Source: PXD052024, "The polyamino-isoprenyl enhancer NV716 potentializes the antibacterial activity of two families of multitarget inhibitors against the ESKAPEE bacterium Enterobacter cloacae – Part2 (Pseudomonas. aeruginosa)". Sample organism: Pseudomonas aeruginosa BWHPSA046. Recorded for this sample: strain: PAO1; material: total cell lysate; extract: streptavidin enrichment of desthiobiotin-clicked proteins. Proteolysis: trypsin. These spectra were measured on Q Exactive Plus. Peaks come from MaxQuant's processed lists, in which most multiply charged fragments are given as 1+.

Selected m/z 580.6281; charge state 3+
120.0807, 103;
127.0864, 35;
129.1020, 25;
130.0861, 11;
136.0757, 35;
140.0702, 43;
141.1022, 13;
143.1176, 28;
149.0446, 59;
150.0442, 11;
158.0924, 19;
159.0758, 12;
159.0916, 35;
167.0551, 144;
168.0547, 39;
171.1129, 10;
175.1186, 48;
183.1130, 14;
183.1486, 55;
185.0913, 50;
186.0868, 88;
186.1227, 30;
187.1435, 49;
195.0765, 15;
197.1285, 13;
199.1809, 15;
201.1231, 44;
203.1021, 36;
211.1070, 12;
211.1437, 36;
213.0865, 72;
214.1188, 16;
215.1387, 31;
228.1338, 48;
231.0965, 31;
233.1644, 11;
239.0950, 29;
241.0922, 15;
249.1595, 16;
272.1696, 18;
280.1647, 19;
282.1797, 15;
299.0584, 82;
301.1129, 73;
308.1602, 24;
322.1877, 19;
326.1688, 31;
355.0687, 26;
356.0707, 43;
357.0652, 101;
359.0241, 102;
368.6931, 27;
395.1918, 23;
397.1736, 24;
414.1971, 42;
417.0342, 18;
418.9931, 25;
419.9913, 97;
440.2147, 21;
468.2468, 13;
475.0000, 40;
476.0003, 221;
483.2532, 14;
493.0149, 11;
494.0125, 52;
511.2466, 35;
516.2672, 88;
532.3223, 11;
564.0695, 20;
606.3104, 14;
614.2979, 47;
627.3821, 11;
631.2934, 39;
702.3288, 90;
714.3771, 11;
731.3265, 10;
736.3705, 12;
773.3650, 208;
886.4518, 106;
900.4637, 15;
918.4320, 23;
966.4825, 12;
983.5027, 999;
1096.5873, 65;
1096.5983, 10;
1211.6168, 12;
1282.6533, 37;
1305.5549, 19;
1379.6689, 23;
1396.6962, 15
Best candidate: ETLNADIPLAADH[Carbamidomethyl]FR
P(correct): 90%
Formula: C76H118N22O25 | Monoisotopic mass: 1738.8638 Da | Bond coverage: 13 of 14 | Neutral mass: 1738.862 Da | Stretches of unproven order: E1-T2
Interpreted peaks: 175.1186 y1+; 322.1877 y2+; 516.2672 y3+; 631.2934 y4+; 702.3288 y5+; 773.3650 y6+; 886.4518 y7+; 983.5027 y8+; 1096.5873 y9+; 1211.6168 y10+; 606.3104 y10++; 1282.6533 y11+; 1396.6962 y12+; 231.0965 b2+; 158.0924 y1-NH3+; 966.4825 y8-NH3+; 483.2532 y8-H2O++; 1379.6689 y12-NH3+; 213.0865 b2-H2O+; 326.1688 b3-H2O+; 440.2147 b4-H2O+; 511.2466 b5-H2O+; 203.1021 a2+; 183.1486 IP-CO internal; 186.0868 NA internal; 187.1435 TL-CO internal; 197.1285 TL-H2O internal; 211.1437 IP internal; 215.1387 TL internal; 228.1338 LN internal; 282.1797 PLA internal; 301.1129 NAD internal; 414.1971 LNAD internal; 468.2468 PLAAD internal; 120.0807 imm F